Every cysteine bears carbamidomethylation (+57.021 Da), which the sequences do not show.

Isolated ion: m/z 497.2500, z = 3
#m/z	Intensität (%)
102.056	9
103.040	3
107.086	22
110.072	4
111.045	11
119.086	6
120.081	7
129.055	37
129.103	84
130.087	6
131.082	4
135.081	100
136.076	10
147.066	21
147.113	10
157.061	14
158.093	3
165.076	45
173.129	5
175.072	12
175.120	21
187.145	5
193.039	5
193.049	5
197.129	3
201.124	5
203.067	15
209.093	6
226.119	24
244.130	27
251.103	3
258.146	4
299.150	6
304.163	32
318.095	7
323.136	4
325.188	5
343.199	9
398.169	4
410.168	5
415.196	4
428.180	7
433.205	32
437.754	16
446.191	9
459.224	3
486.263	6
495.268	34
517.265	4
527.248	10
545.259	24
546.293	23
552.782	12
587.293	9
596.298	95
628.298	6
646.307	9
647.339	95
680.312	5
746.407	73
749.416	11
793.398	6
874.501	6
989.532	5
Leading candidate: (ac)-QKSDDKVTLEER
Confidence: probable, 85%
Other possibilities: another sequence or form (unlikely, 15%)
Modified residues: acetylation on the N-terminus
Calculated monoisotopic mass: 1488.7420 Da
Precursor mass error: -9.3 ppm
Explained intensity: 51%
Backbone bonds with an ion: 10 of 11
Source protein: Complement C3 (C3, P01024)
Residues: 1521-1532
Taxon: Homo sapiens
Order not shown by the fragments: Q1-K2
Annotation: 596.30 [y10^2], 647.34 [y5], 746.41 [y6], 495.27 [y8^2], 304.16 [y2], 433.21 [y3], 244.13 [internal-DK], 546.29 [y4], 175.12 [y1], 437.75 [y7^2], 203.07 [internal-SD], 175.07 [internal-SD-28], 552.78 [y9^2], 102.06 [imm E], 343.20 [internal-DKV], 587.29 [y10-18^2], 446.19 [internal-KSDD], 318.10 [internal-SDD], 874.50 [y7], 486.26 [y8-18^2], 989.53 [y8], 173.13 [internal-VT-28], 201.12 [internal-VT], 415.20 [y3-18], 158.09 [y1-17]

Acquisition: Origin (species): Homo sapiens. Fragment ions were generated by HCD.